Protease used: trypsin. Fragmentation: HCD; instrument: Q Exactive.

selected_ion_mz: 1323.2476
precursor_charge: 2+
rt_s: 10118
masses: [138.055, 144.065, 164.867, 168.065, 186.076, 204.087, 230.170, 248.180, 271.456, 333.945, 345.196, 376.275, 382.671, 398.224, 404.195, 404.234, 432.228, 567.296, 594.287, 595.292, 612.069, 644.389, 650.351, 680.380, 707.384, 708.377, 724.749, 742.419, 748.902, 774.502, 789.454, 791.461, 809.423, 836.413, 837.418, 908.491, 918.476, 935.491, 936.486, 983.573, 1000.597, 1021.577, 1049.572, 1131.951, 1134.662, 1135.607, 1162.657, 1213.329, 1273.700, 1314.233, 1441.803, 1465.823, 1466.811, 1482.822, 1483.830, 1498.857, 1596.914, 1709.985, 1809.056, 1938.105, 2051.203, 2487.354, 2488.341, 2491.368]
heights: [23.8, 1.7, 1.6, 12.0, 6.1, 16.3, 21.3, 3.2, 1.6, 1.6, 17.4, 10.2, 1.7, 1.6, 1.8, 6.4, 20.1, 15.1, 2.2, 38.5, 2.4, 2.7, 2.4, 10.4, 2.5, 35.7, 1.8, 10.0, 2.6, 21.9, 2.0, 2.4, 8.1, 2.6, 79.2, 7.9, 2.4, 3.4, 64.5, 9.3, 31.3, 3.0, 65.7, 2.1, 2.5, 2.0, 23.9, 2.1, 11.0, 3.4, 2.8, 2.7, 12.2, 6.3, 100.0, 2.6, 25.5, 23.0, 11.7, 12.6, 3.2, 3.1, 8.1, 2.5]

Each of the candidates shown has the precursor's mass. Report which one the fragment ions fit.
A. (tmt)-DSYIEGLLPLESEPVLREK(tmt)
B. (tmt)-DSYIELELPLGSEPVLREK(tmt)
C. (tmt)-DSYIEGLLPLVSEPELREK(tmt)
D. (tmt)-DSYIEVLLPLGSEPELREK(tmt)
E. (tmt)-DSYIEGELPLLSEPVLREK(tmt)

(D)
b and y ions matched in the spectrum: 11 for A, 11 for B, 12 for C, 20 for D and 11 for E.

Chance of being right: 99%
Fragment annotation: 230.170: tag ion; 345.196: b1; 376.275: y1; 404.234: a2; 432.228: b2; 567.296: a3; 595.292: b3; 644.389: y3-NH3; 680.380: a4; 708.377: b4; 742.419: y11 2+; 774.502: y4; 809.423: a5; 837.418: b5; 908.491: a6; 918.476: b6-H2O; 936.486: b6; 983.573: y6-NH3; 1000.597: y6; 1021.577: a7; 1049.572: b7; 1134.662: a8; 1135.607: b18 2+; 1162.657: b8; 1273.700: y9; 1314.233: p-H2O 2+; 1465.823: y11-H2O; 1466.811: y11-NH3; 1483.830: y11; 1596.914: y12; 1709.985: y13; 1809.056: y14; 1938.105: y15; 2051.203: y16